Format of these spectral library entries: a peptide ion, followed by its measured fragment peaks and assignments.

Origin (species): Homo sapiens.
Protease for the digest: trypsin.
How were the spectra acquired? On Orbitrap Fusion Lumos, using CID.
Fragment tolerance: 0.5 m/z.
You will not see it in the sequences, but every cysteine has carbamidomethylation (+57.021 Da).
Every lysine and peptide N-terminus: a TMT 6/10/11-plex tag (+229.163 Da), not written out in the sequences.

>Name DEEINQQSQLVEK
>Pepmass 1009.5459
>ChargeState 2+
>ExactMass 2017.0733
mz,Relative intensity (%),assignment
345.12,23,b1
376.24,35,y1
474.17,26,b2
505.30,42,y2
575.26,22,a3
603.19,43,b3
604.48,22,y3
667.22,54,
685.16,21,
716.33,53,b4
717.46,49,y4
781.29,23,
800.46,19,
828.44,21,y5-NH3 or y12-H2O(2+)
830.40,51,b5
845.45,39,y5
930.75,29,
932.54,56,y6
945.41,21,
958.38,70,b6
966.54,28,
975.47,20,
977.32,18,
991.50,100,
992.40,28,
1000.84,63,precursor-H2O(2+)
1060.52,47,y7
1086.50,52,b7
1171.64,33,y8-NH3
1188.60,47,y8
1285.74,19,y9-NH3
1301.69,33,b9
1302.77,61,y9
1414.62,42,b10
1415.78,33,y10
1513.74,56,b11
1544.87,26,y11
1642.66,77,b12
1842.92,22,
1860.97,21,
//
Posterior probability: 0.99